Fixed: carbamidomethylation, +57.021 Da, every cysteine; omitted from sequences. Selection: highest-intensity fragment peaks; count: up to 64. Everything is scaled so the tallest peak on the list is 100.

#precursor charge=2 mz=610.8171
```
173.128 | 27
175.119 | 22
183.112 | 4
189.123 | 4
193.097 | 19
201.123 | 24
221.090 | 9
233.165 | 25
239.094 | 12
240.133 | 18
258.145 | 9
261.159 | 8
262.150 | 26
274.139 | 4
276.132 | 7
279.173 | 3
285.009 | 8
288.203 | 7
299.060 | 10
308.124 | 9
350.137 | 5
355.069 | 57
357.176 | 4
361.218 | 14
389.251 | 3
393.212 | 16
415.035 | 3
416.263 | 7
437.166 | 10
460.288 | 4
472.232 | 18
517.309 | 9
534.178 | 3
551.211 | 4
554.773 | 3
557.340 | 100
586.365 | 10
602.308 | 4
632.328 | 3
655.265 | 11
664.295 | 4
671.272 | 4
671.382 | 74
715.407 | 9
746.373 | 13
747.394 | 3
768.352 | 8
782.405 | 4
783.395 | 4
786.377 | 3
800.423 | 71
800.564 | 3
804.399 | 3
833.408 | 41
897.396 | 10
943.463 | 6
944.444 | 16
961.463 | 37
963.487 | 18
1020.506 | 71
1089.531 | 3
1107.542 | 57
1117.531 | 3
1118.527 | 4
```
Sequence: LSGYENPVVSR - high
Elemental formula: C53H85N15O18
Theoretical neutral mass: 1219.6197 Da
Intensity explained: 60%
Neutral mass: 1219.620 Da
Order not fixed by the main ion series: none
Identified fragments:
557.340,y5
671.382,y6
800.423,y7
1020.506,y9
1107.542,y10
173.128,a2
262.150,y2
201.123,b2
175.119,y1
193.097,GY-28 internal
240.133,b3-18
963.487,y8
361.218,y3
437.166,SGYE internal
308.124,SGY internal
221.090,GY internal
258.145,b3
460.288,y4
183.112,b2-18
783.395,y7-17
602.308,precursor-17^2
664.295,b6
279.173,y5^2
1089.531,y10-18

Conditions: The sample analysed here came from Homo sapiens. Protein amino groups acetylated, ubiquitin removed by USP2 catalytic core, freed lysine amines chemically tagged; ubiquitinated peptides isolated by COFRADIC fractionation; LC-MS/MS on Q Exactive. MS/MS fragmentation: HCD.